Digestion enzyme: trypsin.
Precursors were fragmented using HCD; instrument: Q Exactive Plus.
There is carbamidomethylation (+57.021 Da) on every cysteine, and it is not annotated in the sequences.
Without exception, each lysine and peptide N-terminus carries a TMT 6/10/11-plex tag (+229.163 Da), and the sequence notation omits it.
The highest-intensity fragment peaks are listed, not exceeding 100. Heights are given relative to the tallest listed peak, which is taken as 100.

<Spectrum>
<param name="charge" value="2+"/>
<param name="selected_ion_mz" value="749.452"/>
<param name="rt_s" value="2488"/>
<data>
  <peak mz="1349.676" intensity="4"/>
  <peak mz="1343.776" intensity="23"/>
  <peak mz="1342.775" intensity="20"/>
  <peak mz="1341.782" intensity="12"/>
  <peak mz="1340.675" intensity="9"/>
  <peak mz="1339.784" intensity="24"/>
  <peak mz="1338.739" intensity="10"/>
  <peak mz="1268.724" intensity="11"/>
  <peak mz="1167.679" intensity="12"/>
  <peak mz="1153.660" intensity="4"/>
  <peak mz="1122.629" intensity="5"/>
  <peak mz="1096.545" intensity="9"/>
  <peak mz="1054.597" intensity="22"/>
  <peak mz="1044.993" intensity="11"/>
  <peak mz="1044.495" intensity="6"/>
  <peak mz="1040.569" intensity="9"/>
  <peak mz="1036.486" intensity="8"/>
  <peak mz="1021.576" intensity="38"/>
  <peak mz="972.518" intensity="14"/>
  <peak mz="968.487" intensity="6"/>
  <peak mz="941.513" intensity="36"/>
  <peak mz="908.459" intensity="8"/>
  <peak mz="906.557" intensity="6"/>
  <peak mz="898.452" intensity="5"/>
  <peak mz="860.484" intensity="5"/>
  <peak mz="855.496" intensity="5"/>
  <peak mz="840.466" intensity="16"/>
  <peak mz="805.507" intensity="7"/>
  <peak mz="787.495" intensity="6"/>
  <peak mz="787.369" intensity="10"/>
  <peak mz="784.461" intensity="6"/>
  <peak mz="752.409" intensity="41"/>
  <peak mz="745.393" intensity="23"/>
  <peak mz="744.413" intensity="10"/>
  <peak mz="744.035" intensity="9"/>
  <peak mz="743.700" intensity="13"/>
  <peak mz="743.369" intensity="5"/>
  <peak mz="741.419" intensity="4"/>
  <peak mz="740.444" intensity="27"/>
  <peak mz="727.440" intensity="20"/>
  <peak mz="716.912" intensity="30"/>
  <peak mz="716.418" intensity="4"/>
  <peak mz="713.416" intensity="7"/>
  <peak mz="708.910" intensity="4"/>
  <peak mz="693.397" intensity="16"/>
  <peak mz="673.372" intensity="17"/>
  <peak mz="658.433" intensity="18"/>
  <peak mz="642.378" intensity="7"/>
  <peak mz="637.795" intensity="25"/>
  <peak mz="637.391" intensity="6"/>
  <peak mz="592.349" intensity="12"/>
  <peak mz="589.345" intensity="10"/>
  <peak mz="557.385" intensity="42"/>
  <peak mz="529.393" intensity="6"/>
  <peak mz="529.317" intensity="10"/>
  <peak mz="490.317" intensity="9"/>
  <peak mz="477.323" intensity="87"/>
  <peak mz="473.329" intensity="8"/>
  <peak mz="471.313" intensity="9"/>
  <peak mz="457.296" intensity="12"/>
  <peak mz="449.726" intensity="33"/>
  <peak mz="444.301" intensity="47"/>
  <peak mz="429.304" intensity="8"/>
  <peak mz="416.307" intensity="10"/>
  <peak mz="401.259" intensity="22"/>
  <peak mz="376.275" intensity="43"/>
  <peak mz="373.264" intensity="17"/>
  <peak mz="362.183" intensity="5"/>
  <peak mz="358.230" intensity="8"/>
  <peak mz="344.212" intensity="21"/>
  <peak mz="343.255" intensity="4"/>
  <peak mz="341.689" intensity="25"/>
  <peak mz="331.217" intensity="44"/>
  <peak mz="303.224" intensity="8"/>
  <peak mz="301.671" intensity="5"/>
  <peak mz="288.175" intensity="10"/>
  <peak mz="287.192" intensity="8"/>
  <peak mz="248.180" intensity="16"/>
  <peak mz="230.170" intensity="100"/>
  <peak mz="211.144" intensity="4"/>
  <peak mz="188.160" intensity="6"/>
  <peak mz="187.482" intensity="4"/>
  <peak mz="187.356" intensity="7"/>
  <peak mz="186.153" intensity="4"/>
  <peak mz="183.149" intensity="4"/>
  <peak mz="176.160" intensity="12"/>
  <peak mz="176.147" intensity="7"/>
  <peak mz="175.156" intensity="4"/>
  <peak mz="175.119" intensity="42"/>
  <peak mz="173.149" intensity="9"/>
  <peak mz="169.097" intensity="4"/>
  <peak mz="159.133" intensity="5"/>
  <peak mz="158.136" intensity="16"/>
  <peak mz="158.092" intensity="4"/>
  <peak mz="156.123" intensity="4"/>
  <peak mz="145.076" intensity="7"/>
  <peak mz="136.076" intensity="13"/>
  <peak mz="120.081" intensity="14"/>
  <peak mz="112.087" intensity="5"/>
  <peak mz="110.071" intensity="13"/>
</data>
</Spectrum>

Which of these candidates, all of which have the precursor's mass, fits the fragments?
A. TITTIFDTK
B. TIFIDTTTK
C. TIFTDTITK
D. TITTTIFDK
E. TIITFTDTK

Option E. Matching b and y ions: 10 for A, 8 for B, 8 for C, 6 for D and 16 for E.

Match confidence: 99%
Fragment ions: 376.275 y1; 477.323 y2; 592.349 y3; 693.397 y4; 840.466 y5; 941.513 y6; 1054.597 y7; 1167.679 y8; 331.217 b1; 444.301 b2; 557.385 b3; 658.433 b4; 805.507 b5; 906.557 b6; 1021.576 b7; 1122.629 b8; 787.495 b5-H2O; 303.224 a1; 416.307 a2; 529.393 a3; 740.444 precursor-H2O(2+); 120.081 imm. F; 230.170 whole tag